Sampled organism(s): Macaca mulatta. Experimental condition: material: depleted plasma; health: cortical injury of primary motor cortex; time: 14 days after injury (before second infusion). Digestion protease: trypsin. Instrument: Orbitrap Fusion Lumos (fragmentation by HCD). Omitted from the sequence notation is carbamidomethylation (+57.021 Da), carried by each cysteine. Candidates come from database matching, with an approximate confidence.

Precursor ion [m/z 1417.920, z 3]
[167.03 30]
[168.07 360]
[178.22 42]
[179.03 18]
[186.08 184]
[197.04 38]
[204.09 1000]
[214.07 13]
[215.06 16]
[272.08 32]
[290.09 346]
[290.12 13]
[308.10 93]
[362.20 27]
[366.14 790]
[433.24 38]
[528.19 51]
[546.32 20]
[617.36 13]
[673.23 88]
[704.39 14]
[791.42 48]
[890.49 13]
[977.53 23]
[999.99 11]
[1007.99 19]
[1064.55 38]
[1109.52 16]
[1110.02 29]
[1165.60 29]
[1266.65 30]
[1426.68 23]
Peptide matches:
1. VIDFN(HexNAc4Hex5NeuGc2)CTTSSVSSALANTK | 0.90
Chemical formula: C168H275N29O95S
Share of listed intensity explained: 91%
Measured neutral mass: 4250.738 Da
Order not fixed by the main ion series: V1-N5, N17-K19
Ions assigned: 362.20 is y3, 433.24 is y4, 546.32 is y5, 617.36 is y6, 704.39 is y7, 791.42 is y8, 890.49 is y9, 977.53 is y10, 1064.55 is y11, 1165.60 is y12, 1266.65 is y13, 1426.68 is y14, 168.07 is oxonium HexNAc-2H2O, 186.08 is oxonium HexNAc-H2O, 204.09 is oxonium HexNAc, 290.09 is oxonium NeuGc-H2O, 308.10 is oxonium NeuGc, 366.14 is oxonium HexHexNAc, 528.19 is oxonium Hex2HexNAc, 1007.99 is Y0 2+, 1109.52 is Y1 2+, 1110.02 is Y1 2+ M+1